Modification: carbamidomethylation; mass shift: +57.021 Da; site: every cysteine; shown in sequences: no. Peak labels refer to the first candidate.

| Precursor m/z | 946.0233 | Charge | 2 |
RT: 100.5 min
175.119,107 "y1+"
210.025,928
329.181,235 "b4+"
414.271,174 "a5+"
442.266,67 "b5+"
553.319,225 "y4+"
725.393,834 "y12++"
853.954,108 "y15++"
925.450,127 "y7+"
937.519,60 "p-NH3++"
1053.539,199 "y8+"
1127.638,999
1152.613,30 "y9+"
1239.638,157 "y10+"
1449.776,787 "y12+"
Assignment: IASGLPLSVKQEDIQHR, 0.99
Molecular formula: C82H139N25O26; Intensity explained: 62%; Neutral mass: 1890.032 Da; Order not shown by the fragments: I1-A2, S3-G4, P6-L7, Q11-D13, I14-H16

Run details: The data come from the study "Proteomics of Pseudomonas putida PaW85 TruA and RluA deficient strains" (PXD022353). Origin (species): Pseudomonas putida KT2440. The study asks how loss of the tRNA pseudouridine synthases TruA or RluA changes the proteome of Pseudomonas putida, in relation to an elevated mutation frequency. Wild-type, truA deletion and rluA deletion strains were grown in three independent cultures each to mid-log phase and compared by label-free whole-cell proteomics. The sample: strain: PaW85 (KT2440 isogenic); material: whole cells; genotype: rluA deletion; medium: M9 glucose + casamino acids; time: mid-log phase. The protease here was trypsin. What were the spectra measured on? LTQ Orbitrap XL.